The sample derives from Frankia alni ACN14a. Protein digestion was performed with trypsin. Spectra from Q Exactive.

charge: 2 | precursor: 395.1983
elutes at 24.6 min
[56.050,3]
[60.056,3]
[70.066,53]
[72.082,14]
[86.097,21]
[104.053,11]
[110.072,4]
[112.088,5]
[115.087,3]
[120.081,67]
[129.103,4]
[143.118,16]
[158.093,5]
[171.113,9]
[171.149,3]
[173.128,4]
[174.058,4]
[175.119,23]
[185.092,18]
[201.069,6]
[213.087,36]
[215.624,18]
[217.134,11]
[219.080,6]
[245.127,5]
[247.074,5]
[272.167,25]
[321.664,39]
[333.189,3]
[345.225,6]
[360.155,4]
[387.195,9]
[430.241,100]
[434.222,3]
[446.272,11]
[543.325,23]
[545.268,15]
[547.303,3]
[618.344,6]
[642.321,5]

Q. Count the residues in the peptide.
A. Residue count: 7.

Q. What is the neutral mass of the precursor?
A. First m/z − 1.00728, then × 2: 788.382 Da.

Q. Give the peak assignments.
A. 175.119 y1, 333.189 y3, 430.241 y4, 215.624 y4++, 545.268 y5, 642.321 y6, 321.664 y6++, 245.127 b2, 360.155 b3, 158.093 y1-NH3, 217.134 a2, 185.092 internal PD-CO, 213.087 internal PD, 70.066 immonium P, 112.088 immonium R-NH3, 120.081 immonium F

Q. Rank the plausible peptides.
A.
1) FPDPASR (0.99)